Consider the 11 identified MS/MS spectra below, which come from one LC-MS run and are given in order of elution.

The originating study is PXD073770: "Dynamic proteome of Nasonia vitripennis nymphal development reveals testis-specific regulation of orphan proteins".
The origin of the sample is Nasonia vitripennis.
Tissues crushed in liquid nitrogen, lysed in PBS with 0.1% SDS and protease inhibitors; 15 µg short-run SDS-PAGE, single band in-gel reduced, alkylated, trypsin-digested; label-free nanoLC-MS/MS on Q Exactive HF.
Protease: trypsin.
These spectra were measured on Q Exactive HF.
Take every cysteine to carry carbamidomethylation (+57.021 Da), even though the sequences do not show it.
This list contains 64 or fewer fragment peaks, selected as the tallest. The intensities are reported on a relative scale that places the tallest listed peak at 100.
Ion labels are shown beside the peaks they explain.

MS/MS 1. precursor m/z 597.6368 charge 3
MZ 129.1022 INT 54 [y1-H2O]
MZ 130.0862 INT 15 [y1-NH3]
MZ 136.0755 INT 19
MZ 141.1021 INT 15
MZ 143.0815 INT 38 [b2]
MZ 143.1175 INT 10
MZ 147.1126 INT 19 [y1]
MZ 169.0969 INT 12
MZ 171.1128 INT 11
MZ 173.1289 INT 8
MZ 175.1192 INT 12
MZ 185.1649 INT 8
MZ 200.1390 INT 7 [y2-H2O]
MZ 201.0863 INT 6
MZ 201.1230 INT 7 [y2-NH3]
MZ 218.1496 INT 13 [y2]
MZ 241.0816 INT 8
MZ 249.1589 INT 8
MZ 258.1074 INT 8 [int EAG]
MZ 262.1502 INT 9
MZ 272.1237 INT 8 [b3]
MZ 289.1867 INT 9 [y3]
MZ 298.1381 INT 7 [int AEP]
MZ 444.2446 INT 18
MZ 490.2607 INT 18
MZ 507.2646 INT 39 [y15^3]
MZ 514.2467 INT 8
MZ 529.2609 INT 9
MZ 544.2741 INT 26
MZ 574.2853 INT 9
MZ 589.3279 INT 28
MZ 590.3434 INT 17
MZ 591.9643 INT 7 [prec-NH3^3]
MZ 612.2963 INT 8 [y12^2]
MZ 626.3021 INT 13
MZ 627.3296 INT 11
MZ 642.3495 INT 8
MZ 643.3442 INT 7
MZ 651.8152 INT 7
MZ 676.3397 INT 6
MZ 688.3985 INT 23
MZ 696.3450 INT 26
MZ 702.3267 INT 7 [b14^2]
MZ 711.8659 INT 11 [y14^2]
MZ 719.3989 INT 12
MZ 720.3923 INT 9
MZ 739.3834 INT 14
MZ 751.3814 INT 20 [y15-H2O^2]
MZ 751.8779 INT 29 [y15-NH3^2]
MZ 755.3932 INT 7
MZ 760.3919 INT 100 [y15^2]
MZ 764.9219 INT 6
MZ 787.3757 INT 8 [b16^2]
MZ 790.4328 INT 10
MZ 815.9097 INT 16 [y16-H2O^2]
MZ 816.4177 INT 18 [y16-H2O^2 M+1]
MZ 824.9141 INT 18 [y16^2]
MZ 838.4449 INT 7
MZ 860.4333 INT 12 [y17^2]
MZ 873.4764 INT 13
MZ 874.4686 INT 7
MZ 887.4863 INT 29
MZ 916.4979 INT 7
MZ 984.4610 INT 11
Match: AAEPAKIEAVQEAGVAAK with a calcium ion in place of two protons (+37.947 Da); the site is not settled
Probability: 90%
Protein: Uncharacterized protein (A0A7M7IMA8); Protein positions: 329-346; Taxon: Nasonia vitripennis

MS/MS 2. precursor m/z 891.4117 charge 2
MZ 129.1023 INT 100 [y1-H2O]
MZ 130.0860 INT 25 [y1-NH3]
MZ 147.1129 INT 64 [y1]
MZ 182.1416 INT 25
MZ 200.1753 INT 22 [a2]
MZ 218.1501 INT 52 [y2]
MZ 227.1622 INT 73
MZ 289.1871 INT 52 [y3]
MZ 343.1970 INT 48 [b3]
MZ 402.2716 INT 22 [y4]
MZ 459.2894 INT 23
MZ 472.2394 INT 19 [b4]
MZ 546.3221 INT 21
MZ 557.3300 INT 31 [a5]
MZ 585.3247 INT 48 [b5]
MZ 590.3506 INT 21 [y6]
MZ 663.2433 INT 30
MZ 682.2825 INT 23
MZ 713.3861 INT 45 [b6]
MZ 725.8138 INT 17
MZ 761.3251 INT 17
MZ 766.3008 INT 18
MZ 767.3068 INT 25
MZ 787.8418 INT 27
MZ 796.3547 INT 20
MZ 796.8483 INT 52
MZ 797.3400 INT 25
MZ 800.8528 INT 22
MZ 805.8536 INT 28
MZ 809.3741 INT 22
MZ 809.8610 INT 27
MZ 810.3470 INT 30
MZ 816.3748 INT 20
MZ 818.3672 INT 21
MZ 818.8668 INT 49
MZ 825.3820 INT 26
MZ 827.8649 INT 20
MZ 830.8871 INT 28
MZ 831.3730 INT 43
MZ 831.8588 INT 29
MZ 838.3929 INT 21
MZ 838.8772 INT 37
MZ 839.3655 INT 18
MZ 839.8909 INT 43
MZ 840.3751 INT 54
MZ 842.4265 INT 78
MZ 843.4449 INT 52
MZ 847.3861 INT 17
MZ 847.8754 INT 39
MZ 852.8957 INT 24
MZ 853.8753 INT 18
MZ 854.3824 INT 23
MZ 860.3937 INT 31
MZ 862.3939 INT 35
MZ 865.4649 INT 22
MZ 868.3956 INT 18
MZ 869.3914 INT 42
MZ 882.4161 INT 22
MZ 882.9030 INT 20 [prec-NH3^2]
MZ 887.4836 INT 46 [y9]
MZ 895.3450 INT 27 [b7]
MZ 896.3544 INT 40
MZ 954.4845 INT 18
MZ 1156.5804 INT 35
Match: KVDEIQEPAESTLAAK, carrying an iron(III) ion in place of three protons (+52.911 Da) at an undetermined site
Probability: 90%
Protein: Uncharacterized protein (A0A7M7IMA8); Protein positions: 146-161; Taxon: Nasonia vitripennis

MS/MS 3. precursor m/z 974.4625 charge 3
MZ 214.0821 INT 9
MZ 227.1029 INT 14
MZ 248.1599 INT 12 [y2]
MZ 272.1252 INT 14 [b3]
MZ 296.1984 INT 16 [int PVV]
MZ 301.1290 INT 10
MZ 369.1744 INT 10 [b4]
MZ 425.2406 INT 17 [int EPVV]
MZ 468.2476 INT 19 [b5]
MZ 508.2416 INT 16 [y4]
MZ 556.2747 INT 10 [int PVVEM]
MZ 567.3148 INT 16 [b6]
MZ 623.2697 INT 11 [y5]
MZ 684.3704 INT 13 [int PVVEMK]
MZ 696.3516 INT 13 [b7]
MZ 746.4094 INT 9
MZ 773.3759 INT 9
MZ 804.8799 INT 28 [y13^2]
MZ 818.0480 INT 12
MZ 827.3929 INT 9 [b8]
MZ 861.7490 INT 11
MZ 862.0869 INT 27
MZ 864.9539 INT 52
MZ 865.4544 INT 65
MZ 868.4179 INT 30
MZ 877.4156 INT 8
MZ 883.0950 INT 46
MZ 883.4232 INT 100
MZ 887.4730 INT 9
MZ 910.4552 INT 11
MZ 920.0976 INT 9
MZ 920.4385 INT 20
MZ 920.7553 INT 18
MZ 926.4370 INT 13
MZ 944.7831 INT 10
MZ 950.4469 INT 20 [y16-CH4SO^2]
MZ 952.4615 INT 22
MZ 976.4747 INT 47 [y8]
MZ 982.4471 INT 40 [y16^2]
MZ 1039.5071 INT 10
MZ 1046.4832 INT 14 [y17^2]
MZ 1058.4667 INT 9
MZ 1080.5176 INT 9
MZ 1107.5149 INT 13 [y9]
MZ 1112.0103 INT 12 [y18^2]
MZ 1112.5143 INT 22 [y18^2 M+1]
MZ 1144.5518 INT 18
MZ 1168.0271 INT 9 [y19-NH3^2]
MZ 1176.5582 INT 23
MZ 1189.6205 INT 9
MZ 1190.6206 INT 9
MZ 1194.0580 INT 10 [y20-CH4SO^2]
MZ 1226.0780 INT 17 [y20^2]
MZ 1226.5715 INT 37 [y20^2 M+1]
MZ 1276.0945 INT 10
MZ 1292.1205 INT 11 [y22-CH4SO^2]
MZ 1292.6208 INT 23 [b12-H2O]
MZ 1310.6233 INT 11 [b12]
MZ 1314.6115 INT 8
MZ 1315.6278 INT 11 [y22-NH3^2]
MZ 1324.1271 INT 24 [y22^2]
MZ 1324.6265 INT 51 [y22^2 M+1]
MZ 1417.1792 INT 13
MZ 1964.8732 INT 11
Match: AAEPVVEMKPEEPKM[Oxidation]EMPQKDEMTK selected as M+3
Probability: 95%
Backbone bonds with an ion: 13 of 24; Protein: Uncharacterized protein (A0A7M7IMA8); Protein positions: 427-451; Taxon: Nasonia vitripennis

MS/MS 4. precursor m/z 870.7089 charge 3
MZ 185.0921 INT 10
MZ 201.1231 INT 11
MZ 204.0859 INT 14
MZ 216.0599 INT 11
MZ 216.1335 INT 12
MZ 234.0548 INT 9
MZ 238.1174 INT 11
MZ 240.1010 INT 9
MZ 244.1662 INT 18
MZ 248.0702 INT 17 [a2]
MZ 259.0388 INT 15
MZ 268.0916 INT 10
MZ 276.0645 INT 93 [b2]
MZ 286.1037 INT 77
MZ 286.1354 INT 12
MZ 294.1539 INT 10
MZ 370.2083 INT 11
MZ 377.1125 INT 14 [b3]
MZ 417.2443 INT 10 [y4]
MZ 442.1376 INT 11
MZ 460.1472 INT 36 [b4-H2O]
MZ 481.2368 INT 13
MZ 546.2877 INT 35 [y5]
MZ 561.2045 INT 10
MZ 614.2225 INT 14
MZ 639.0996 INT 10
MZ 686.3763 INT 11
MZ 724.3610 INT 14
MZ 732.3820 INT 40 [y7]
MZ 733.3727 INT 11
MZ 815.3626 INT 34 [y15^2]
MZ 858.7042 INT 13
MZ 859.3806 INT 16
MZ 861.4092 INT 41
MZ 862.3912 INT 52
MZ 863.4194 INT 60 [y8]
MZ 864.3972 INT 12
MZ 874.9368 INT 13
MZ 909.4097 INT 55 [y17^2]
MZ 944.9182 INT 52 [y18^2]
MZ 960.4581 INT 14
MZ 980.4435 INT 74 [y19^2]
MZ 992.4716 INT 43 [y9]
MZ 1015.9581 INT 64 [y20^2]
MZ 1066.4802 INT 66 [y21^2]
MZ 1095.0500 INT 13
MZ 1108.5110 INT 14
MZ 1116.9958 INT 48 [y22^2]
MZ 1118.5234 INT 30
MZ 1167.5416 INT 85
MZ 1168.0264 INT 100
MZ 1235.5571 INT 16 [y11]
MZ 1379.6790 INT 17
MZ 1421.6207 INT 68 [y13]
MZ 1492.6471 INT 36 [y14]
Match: DCTTTAAATSHAGENEEMSVENGVK selected as M+1
Probability: 99%
Backbone bonds with an ion: 16 of 24; Protein: Serine/threonine-protein phosphatase 4 regulatory subunit 2 (A0A7M7GIS0); Protein positions: 178-202; Taxon: Nasonia vitripennis

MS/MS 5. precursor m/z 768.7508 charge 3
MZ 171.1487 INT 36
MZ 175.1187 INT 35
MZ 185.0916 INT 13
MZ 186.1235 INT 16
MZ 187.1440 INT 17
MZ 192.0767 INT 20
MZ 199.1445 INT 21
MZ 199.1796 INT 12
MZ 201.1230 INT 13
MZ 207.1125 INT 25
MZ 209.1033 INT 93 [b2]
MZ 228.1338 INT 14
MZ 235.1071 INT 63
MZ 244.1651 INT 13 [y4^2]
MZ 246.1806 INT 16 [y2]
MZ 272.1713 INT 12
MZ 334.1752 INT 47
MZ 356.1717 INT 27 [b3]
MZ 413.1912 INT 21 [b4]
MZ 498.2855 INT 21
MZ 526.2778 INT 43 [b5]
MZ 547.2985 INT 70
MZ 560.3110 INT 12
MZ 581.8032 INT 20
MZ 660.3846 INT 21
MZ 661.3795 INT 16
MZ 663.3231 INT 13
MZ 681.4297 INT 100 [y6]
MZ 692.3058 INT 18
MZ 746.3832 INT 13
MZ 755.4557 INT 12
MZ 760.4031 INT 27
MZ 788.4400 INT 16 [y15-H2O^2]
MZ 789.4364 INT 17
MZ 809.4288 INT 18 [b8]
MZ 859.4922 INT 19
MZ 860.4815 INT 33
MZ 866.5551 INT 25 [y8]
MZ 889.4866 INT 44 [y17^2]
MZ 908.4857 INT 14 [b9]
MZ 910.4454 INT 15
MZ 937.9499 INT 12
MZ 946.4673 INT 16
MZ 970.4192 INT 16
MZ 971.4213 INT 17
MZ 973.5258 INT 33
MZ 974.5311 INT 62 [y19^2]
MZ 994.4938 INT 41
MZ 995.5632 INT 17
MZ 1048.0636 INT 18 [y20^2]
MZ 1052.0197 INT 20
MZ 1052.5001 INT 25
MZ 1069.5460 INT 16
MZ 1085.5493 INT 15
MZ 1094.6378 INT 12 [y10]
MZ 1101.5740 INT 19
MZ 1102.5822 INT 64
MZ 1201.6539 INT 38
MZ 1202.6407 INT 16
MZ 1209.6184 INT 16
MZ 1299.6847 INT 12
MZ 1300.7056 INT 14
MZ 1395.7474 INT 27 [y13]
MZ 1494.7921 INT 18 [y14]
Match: AHFGLPSVVGEDVEGKPPIQVK selected as M+1
Probability: 99%
Backbone bonds with an ion: 11 of 21; Protein: MHD domain-containing protein (100114796, A0A7M7GGP1); Protein positions: 357-378; Taxon: Nasonia vitripennis

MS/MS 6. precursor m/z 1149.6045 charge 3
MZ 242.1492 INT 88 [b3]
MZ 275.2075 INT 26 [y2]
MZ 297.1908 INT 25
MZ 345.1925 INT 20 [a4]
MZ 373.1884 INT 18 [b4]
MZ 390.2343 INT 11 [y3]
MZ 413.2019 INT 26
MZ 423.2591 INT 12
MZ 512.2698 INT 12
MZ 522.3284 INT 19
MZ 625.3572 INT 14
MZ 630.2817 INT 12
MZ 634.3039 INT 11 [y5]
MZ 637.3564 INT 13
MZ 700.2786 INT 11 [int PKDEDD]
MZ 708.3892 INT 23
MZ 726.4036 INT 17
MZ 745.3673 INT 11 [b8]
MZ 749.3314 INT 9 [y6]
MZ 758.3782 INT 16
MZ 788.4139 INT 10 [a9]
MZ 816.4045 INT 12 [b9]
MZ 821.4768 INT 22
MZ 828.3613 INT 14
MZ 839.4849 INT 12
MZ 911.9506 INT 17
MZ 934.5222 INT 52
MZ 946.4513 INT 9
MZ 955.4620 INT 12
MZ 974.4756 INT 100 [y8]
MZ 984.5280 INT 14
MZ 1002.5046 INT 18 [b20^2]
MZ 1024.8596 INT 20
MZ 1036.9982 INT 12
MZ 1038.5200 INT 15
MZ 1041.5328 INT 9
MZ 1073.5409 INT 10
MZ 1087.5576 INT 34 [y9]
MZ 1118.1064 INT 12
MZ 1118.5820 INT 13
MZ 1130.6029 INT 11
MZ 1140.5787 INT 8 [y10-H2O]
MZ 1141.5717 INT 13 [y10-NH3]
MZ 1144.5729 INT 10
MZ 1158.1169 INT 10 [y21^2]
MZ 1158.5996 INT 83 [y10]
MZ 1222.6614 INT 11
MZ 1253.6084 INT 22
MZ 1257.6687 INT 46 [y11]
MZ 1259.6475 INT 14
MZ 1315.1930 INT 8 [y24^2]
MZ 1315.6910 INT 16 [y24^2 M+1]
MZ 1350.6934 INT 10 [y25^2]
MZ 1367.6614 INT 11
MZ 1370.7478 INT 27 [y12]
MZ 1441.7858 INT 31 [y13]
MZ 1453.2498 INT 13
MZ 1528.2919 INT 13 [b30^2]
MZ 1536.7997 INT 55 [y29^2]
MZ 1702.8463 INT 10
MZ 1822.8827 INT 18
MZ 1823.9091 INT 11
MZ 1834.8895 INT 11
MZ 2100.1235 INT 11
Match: VAAMPAGFAGEKPFATENTLAIVALPKDEDDKK selected as M+2
Probability: 90%
Backbone bonds with an ion: 15 of 32

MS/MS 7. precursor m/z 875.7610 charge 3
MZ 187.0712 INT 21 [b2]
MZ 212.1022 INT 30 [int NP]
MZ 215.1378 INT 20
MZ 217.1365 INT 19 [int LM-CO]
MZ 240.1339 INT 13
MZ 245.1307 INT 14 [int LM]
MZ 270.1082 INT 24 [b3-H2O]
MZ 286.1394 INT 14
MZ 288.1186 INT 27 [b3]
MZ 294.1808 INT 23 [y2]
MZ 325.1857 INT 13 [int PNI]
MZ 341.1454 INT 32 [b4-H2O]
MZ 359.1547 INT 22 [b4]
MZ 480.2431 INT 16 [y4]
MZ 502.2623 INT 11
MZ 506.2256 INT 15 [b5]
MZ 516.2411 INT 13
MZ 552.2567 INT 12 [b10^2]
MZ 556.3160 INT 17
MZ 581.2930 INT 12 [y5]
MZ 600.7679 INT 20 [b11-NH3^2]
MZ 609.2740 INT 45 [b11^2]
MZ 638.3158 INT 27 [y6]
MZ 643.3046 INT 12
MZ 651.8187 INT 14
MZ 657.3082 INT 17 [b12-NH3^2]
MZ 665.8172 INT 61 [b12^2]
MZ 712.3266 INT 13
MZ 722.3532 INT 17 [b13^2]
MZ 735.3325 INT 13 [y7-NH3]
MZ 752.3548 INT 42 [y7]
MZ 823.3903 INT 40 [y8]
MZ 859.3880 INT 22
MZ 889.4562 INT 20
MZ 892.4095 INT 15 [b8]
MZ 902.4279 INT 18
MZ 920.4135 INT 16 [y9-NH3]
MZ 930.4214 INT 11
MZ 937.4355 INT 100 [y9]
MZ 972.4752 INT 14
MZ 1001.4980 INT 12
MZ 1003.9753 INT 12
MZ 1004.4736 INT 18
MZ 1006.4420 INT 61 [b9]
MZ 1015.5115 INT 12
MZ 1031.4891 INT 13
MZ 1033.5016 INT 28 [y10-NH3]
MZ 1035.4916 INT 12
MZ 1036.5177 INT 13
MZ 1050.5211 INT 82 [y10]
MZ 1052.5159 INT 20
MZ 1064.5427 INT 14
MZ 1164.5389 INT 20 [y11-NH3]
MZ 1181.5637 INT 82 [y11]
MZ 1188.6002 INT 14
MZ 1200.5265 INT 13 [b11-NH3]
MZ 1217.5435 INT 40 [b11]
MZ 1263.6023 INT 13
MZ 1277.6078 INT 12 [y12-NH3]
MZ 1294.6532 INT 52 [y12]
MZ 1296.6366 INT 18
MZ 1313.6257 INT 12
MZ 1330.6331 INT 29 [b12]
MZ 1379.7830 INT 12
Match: DATAFEKENPNILMLNANGTGEFK selected as M+1
Probability: 99%
Backbone bonds with an ion: 18 of 23; Protein: peptidylprolyl isomerase (A0A7M7Q270); Protein positions: 436-459; Taxon: Nasonia vitripennis

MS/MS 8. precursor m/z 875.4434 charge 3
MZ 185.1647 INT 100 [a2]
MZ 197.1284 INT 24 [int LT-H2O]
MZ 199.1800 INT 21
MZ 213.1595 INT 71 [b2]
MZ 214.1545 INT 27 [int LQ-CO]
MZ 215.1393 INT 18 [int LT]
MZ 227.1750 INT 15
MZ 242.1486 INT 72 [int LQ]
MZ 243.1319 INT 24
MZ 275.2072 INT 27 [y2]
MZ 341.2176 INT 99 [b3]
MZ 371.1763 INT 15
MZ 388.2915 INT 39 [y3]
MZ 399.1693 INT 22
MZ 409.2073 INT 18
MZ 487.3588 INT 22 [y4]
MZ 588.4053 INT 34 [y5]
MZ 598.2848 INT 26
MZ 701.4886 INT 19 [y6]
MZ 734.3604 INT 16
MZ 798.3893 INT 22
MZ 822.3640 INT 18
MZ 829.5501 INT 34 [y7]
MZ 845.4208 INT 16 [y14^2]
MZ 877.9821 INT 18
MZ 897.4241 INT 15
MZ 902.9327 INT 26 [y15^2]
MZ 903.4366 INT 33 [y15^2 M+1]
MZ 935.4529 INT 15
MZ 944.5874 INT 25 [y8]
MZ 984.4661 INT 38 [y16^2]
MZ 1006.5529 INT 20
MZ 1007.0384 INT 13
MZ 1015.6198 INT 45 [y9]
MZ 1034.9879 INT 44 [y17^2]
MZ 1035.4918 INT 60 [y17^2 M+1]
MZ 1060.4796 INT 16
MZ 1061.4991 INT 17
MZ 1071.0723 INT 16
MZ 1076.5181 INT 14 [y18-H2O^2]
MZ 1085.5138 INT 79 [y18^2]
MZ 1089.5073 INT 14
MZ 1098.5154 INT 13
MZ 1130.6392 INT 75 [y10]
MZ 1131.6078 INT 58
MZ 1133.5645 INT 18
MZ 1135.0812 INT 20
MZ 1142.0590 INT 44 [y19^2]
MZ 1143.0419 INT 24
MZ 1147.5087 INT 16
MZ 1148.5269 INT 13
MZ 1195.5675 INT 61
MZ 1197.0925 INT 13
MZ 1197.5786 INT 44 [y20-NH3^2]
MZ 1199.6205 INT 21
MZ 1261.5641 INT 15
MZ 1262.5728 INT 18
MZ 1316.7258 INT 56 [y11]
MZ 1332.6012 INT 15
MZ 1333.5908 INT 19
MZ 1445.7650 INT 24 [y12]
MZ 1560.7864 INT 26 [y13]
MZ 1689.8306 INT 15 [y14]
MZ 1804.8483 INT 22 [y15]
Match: VLQLTTYDEDEWDADQLTVLKK selected as M+1
Probability: 99%
Backbone bonds with an ion: 19 of 21

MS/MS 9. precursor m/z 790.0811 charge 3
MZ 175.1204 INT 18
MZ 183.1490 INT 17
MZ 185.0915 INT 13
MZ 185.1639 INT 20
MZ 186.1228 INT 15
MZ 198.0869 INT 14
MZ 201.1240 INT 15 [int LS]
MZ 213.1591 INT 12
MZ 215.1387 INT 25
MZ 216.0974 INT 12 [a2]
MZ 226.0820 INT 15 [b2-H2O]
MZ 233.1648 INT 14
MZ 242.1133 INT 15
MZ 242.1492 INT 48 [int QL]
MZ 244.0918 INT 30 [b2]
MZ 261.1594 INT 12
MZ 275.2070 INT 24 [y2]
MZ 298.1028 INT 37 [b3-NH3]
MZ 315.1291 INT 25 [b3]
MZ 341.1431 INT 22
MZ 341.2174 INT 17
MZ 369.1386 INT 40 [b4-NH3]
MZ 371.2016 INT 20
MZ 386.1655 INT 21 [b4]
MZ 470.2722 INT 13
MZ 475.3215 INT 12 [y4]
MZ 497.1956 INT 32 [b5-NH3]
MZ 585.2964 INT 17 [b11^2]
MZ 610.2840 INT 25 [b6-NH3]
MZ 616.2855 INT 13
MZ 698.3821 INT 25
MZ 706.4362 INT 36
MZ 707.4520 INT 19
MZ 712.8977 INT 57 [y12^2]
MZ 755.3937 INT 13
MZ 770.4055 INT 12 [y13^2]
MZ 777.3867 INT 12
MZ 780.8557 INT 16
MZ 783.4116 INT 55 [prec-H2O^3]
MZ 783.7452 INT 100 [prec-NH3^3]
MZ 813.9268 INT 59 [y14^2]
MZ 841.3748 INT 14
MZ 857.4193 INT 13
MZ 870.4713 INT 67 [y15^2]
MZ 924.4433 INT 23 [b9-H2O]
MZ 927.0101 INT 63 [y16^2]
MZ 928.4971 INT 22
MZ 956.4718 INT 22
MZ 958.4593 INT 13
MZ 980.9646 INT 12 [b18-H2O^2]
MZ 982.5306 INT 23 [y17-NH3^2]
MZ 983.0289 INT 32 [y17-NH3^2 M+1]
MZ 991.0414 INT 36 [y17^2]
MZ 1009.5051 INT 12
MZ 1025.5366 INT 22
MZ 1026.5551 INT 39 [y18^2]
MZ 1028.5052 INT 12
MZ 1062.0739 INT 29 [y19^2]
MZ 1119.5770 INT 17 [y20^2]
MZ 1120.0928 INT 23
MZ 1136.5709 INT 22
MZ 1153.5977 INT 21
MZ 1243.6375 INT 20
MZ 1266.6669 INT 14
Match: QDAAQLLSDARFDFALESLKK selected as M+2
Probability: 99%
Backbone bonds with an ion: 12 of 20; Protein: Serpin domain-containing protein (A0A7M6UNT5); Protein positions: 38-58; Taxon: Nasonia vitripennis

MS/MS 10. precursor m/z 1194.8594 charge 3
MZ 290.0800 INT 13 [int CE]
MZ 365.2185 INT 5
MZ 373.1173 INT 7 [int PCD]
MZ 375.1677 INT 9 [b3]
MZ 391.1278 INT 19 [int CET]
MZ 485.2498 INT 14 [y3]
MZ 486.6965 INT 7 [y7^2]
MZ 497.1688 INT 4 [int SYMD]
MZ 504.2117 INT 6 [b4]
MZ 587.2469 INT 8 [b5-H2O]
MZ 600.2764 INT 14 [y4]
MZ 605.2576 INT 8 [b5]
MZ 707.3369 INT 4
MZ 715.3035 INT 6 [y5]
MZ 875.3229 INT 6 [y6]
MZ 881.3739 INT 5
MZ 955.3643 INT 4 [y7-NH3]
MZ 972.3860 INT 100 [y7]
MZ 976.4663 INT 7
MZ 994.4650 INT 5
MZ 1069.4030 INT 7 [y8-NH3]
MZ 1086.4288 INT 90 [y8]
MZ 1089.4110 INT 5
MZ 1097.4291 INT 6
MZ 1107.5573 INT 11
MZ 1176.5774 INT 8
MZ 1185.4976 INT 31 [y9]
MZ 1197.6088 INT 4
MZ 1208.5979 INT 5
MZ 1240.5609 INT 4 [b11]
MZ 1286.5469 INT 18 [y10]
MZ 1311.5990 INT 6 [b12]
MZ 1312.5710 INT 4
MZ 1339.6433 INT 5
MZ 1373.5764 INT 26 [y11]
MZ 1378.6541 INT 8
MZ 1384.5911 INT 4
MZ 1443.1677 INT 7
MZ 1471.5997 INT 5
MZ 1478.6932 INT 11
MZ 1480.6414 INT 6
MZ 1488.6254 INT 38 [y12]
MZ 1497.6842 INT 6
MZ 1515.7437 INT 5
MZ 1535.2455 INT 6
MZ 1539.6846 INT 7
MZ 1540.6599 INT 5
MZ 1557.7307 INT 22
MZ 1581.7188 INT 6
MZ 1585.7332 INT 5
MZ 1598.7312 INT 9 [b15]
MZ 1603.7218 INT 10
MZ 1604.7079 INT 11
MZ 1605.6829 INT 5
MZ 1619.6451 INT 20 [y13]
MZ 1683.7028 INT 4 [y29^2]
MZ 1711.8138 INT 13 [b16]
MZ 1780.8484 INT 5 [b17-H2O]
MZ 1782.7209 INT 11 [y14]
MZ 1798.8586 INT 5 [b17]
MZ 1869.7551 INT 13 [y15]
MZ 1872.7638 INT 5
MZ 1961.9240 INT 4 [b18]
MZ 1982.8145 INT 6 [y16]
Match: TICETPGCIHAASSILSYMDSTVNPCDDFYR selected as M+2
Probability: 99%
Backbone bonds with an ion: 20 of 30; Protein: Membrane metallo-endopeptidase-like 1 (A0A7M7H6E2); Protein positions: 67-97; Taxon: Nasonia vitripennis

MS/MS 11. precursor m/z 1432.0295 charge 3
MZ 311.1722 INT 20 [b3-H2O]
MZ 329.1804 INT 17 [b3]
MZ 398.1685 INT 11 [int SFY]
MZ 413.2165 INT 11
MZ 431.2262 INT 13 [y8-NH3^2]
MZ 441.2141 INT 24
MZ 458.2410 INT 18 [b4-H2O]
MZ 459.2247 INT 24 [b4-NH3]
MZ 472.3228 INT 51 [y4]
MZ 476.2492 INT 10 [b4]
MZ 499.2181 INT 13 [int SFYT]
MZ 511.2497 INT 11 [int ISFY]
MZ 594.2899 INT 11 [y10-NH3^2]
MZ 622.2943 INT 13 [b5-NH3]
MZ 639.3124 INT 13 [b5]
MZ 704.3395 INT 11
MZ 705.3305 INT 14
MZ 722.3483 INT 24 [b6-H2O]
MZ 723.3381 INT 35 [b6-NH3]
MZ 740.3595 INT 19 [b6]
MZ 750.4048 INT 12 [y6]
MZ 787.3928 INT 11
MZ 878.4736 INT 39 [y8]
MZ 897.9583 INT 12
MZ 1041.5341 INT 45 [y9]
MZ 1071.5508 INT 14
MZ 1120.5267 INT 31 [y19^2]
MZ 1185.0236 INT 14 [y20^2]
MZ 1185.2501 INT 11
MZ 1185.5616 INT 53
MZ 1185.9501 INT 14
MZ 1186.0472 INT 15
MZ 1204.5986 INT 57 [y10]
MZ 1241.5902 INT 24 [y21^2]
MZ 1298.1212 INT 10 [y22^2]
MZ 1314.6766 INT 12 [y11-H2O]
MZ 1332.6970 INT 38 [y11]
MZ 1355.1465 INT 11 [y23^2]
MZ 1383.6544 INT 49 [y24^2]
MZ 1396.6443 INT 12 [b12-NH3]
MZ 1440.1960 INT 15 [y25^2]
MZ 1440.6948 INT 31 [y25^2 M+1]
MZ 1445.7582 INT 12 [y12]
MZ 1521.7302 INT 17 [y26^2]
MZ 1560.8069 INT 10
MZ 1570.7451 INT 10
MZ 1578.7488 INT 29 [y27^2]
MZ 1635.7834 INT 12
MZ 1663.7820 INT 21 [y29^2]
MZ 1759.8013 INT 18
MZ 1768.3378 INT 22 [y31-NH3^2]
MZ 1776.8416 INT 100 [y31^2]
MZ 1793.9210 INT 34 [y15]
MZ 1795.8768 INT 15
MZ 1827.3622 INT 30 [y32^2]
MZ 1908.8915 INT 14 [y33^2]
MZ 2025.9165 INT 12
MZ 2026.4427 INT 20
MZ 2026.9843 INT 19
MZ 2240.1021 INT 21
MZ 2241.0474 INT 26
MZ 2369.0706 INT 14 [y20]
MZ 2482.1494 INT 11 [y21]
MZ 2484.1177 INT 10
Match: QISFYTPEGLNYLGNIIEGNCDSFNIKYYGAYDLLAR selected as M+2
Probability: 99%
Backbone bonds with an ion: 22 of 36